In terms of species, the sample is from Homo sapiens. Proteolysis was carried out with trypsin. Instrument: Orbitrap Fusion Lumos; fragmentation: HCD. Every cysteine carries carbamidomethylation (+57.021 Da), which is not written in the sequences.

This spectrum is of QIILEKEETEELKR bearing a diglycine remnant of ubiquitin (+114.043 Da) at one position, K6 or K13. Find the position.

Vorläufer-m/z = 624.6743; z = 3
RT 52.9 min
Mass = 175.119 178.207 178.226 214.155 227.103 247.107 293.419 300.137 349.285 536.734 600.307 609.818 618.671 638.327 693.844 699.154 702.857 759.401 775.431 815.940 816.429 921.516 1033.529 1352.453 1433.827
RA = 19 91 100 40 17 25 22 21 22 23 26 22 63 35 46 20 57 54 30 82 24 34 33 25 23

Position of the modification: K6. Written out: QIILEK(+114.04)EETEELKR. K6 fits y6 at 775.431 and y8 at 1033.529; the alternative, K13, fails to.

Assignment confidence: very strong, 99%
Fragment annotation: y12²⁺ 815.940; precursor-H2O³⁺ 618.671; y10²⁺ 702.857; y11²⁺ 759.401; y10-H2O²⁺ 693.844; a2 214.155; y9²⁺ 638.327; y8 1033.529; y6 775.431; y1 175.119